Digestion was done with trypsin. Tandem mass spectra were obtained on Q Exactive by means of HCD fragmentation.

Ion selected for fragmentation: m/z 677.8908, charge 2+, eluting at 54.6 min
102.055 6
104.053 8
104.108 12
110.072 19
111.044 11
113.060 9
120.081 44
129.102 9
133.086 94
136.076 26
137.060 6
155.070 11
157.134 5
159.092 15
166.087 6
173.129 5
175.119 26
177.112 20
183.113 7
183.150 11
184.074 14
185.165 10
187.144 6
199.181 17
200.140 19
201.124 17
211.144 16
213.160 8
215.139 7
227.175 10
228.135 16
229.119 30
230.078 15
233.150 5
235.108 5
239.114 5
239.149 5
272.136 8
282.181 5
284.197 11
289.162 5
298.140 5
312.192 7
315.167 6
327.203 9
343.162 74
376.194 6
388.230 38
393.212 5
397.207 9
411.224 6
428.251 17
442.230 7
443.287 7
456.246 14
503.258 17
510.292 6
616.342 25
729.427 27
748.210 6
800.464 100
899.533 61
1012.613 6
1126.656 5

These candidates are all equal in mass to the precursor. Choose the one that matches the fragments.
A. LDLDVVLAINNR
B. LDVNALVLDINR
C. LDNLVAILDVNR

The answer is LDNLVAILDVNR, option C.

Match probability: 0.99
Annotation: 175.119 (y1), 289.162 (y2), 388.230 (y3), 503.258 (y4), 616.342 (y5), 729.427 (y6), 800.464 (y7), 899.533 (y8), 1012.613 (y9), 1126.656 (y10), 229.119 (b2), 343.162 (b3), 456.246 (b4), 272.136 (y2-NH3), 201.124 (a2), 315.167 (a3), 428.251 (a4), 185.165 (internal-LV-CO), 199.181 (internal-IL-CO), 200.140 (internal-NL-CO), 213.160 (internal-LV), 227.175 (internal-IL), 228.135 (internal-NL), 230.078 (internal-DN), 284.197 (internal-LVA), 327.203 (internal-NLV), 442.230 (internal-DNLV)